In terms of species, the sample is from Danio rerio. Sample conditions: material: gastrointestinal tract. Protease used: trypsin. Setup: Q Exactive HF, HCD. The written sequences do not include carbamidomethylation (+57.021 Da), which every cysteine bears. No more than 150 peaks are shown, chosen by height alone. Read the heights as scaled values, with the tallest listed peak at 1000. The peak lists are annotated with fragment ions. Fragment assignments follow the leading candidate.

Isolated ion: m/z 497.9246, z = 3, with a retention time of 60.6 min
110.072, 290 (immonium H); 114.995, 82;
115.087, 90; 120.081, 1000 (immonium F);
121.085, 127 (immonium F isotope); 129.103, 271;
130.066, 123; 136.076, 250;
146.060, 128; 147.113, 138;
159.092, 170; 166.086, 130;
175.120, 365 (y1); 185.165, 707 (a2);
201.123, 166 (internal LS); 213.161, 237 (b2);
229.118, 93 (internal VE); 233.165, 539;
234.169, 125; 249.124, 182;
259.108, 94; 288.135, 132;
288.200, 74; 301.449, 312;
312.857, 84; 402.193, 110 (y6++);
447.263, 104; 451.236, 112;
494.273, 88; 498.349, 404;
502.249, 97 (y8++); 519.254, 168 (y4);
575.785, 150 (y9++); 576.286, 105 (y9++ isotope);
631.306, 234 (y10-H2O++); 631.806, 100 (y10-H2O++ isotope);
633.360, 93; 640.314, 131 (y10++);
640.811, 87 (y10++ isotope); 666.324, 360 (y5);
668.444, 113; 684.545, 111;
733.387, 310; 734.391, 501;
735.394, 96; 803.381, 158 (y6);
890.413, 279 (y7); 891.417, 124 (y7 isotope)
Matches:
* LVEFLSHFQTDR: 0.99
PTMs: none; Molecular formula: C68H102N18O20; Precursor mass error: +0.1 ppm; Source protein: Calcium binding protein 39, like 1 isoform X1 (cab39l1, A0AB32T8Z7); Taxon: Danio rerio; Stretches of unproven order: L1-V2, Q9-D11